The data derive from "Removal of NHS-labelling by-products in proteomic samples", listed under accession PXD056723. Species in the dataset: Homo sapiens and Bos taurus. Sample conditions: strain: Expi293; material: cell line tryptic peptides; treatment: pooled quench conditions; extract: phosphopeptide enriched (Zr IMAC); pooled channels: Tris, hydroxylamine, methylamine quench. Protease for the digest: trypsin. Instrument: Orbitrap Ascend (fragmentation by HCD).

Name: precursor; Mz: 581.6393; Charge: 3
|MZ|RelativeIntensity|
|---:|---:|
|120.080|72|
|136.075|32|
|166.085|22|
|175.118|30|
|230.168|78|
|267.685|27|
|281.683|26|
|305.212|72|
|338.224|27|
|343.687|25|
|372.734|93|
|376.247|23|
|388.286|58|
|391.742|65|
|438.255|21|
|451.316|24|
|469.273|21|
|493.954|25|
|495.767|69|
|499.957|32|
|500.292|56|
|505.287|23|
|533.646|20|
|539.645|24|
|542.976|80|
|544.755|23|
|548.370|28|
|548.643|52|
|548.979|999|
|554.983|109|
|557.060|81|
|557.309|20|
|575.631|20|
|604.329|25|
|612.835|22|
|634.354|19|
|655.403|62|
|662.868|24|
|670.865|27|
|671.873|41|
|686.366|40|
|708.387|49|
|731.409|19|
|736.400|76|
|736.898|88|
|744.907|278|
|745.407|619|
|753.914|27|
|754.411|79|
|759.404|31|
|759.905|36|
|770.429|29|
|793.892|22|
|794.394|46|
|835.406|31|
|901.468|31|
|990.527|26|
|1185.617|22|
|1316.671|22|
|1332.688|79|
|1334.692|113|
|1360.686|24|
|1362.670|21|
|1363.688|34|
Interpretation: (tmtpro)-RTLS(ph)MDK(tmtpro)GF
Certainty: confident, 99%
Lower-ranked matches: nothing close
PTMs: a TMTpro tag on the N-terminus, phosphorylation on S4 and a TMTpro tag on K7; Precursor mass error: -7.0 ppm; Explained intensity: 36%; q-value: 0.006; Neutral mass: 1741.896 Da; Order not fixed by the main ion series: R1-T2, K7-G8
Annotation: [(120.080, "immonium F"), (166.085, "y1"), (281.683, "b2++"), (305.212, "intact tag"), (338.224, "b3++"), (372.734, "b4-H3PO4++"), (438.255, "b5-H3PO4++"), (495.767, "b6-H3PO4++"), (544.755, "b6++"), (548.979, "p-H3PO4+++"), (575.631, "p-H2O+++"), (655.403, "y3"), (770.429, "y4"), (901.468, "y5"), (990.527, "b6-H3PO4")]